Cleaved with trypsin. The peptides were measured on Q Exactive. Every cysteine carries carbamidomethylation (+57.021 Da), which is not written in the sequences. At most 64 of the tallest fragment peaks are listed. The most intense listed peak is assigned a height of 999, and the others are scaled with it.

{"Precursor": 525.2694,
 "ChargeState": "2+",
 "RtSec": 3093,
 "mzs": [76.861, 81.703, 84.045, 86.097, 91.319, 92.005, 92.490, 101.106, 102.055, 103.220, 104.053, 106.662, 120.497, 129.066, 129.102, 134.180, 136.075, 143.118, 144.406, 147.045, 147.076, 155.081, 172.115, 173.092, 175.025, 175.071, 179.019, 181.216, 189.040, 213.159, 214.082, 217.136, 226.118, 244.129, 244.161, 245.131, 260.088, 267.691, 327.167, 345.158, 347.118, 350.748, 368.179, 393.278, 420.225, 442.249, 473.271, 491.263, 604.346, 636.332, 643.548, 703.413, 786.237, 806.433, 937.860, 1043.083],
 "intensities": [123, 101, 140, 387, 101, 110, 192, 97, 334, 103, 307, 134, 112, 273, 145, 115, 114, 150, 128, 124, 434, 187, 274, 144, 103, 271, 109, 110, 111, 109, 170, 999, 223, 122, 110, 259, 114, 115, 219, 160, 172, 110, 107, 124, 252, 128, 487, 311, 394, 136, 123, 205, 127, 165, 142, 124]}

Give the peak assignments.
420.225 [y3 +CLK] | 491.263 [y4 +A] | 604.346 [y5 +I] | 703.413 [y6 +V] | 175.071 [b2 +SS] | 347.118 [b4 +GD] | 129.102 [y1-H2O] | 214.082 [b3-H2O] | 147.076 [a2] | 260.088 [SGD internal] | 345.158 [IAC internal] | 86.097 [immonium L/I] | 101.106 [immonium K]

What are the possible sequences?
SSGDVIACLK (confidence 0.99)